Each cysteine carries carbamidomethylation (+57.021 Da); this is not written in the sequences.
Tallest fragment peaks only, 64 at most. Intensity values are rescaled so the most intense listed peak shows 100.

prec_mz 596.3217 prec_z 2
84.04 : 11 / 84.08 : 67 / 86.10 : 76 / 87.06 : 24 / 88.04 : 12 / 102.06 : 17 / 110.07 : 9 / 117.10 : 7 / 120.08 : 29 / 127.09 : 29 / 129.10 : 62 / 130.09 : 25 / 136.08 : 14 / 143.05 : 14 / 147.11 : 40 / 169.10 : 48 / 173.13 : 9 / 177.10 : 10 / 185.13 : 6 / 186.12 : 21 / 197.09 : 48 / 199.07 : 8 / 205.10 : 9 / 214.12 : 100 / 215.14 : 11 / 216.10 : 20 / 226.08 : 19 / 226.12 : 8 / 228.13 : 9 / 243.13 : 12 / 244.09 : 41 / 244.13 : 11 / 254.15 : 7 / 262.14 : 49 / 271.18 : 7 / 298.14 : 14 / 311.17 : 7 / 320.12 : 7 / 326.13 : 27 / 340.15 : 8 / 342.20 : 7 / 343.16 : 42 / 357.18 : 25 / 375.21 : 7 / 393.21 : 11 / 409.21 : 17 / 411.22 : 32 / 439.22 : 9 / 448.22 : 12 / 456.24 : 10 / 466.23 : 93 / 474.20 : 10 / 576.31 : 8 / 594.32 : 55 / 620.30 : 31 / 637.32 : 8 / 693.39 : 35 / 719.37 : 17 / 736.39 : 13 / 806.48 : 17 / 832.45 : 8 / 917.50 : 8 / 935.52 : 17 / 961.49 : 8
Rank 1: VNELVK(carb)GFDK
Confidence: 0.75
Neutral mass: 1190.629 Da
Ions assigned:
147.11 y1+
262.14 y2+
409.21 y3+
466.23 y4+
637.32 y5+
736.39 y6+
214.12 b2+
343.16 b3+
456.24 b4+
129.10 y1-H2O+
130.09 y1-NH3+
244.13 y2-H2O+
448.22 y4-H2O+
620.30 y5-NH3+
719.37 y6-NH3+
961.49 y8-NH3+
197.09 b2-NH3+
326.13 b3-NH3+
439.22 b4-NH3+
186.12 a2+
177.10 internal GF-CO
205.10 internal GF
215.14 internal EL-CO
216.10 internal NE-CO
226.08 internal NE-H2O
243.13 internal EL
244.09 internal NE
271.18 internal VK(carb)
320.12 internal GFD
342.20 internal ELV
357.18 internal NEL
84.04 imm E-H2O
84.08 imm K-NH3
86.10 imm L/I
87.06 imm N
88.04 imm D
102.06 imm E
120.08 imm F

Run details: Digestion was done with trypsin. Ions fragmented via HCD.